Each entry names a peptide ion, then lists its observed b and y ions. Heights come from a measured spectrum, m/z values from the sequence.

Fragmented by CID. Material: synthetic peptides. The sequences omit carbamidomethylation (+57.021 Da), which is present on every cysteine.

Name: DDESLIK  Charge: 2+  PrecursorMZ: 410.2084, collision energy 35
147.113;2600 [y1]  231.061;4600 [b2]  260.197;1801 [y2]
352.695;600 [y6++]  360.104;1200 [b3]  373.281;800 [y3]
447.136;300 [b4]  460.313;3601 [y4]  560.220;1000 [b5]
589.356;10000 [y5]  673.304;1899 [b6]  704.383;300 [y6]

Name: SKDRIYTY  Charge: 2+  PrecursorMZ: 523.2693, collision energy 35
182.081;2856 [y1]  216.134;989 [b2]  244.135;220 [b4++]
283.129;4834 [y2]  331.161;1099 [b3]  358.192;110 [y5++]
382.208;989 [b6++]  415.706;330 [y6++]  432.732;10000 [b7++]
446.192;659 [y3]  479.753;989 [y7++]  487.262;1208 [b4]
600.346;3955 [b5]  715.377;2417 [y5]  763.410;8682 [b6]
830.404;5825 [y6]  864.457;3406 [b7]

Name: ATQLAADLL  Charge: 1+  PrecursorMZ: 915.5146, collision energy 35
414.235;200 [b4]  485.272;600 [b5]  502.287;100 [y5]
556.309;800 [b6]  615.371;300 [y6]  671.336;2100 [b7]
743.430;200 [y7]  784.420;10000 [b8]

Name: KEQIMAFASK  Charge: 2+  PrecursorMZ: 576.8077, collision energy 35
234.145;1163 [y2]  258.145;698 [b2]  305.182;930 [y3]
351.186;349 [b6++]  386.203;233 [b3]  424.720;116 [b7++]
452.250;1744 [y4]  460.239;116 [b8++]  499.287;698 [b4]
503.755;233 [b9++]  523.287;2209 [y5]  630.328;698 [b5]
654.328;3953 [y6]  701.365;1047 [b6]  767.412;3257 [y7]
848.433;1395 [b7]  895.471;6162 [y8]  919.471;2441 [b8]
1006.503;2209 [b9]  1024.513;10000 [y9]

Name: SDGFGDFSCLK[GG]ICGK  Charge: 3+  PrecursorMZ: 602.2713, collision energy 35
203.066;600 [b2]  204.134;200 [y2]  260.088;400 [b3]
360.197;400 [y5++]  364.165;400 [y3]  407.156;400 [b4]
416.739;200 [y6++]  464.178;100 [b5]  477.249;800 [y4]
496.754;600 [y7++]  540.270;1000 [y8++]  579.205;300 [b6]
613.805;1100 [y9++]  664.782;200 [b11++]  671.318;800 [y10++]
699.829;10000 [y11++]  719.387;400 [y5]  721.324;100 [b12++]
726.273;200 [b7]  773.363;1700 [y12++]  801.874;6802 [y13++]
832.471;200 [y6]  859.387;600 [y14++]  992.502;100 [y7]

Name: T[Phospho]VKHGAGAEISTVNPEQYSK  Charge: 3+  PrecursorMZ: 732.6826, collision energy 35
234.145;300 [y2]  263.137;100 [y4++]  281.090;100 [b2]
366.165;100 [b7++]  376.185;400 [y6++]  397.208;600 [y3]
401.684;200 [b8++]  409.185;100 [b3]  433.206;500 [y7++]
466.205;600 [b9++]  482.740;300 [y8++]  522.747;1700 [b10++]
525.267;400 [y4]  533.264;400 [y9++]  546.244;300 [b4]
566.263;700 [b11++]  576.780;700 [y10++]  603.265;3301 [b5]
616.787;1300 [b12++]  633.322;400 [y11++]  654.309;600 [y5]
666.321;3799 [b13++]  674.302;3501 [b6]  697.844;200 [y12++]
723.343;1400 [b14++]  751.362;6001 [y6]  761.873;200 [y14++]
797.391;400 [y15++]  802.361;300 [b8]  825.902;300 [y16++]
836.391;400 [b16++]  865.405;10000 [y7]  894.432;400 [y17++]
900.420;1000 [b17++]  931.403;500 [b9]  958.479;700 [y18++]
964.473;2900 [y8]  981.951;1200 [b18++]  1025.468;900 [b19++]
1044.487;400 [b10]  1065.521;1400 [y9]  1131.519;200 [b11]
1152.553;2400 [y10]  1265.637;300 [y11]  1331.635;100 [b13]

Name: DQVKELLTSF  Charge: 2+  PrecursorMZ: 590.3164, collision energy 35
166.086;200 [y1]  244.093;2800 [b2]  253.118;5801 [y2]
343.161;1801 [b3]  354.166;4700 [y3]  413.737;300 [b7++]
464.261;1000 [b8++]  467.250;4199 [y4]  468.774;700 [y8++]
471.256;400 [b4]  507.777;1801 [b9++]  532.803;100 [y9++]
580.334;600 [y5]  600.299;500 [b5]  709.377;800 [y6]
713.383;5801 [b6]  826.467;10000 [b7]  837.472;3401 [y7]
927.515;8198 [b8]  936.540;3101 [y8]  1014.547;2200 [b9]

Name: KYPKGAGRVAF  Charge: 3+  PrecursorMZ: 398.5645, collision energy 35
166.086;1094 [y1]  237.123;312 [y2]  259.160;312 [b4++]
275.161;1406 [y5++]  292.166;312 [b2]  310.679;312 [y6++]
339.190;1406 [y7++]  389.218;625 [b3]  403.238;1094 [y8++]
451.764;8125 [y9++]  514.804;781 [b10++]  517.313;625 [b4]
533.296;10000 [y10++]  549.314;1406 [y5]  620.352;312 [y6]
677.373;1875 [y7]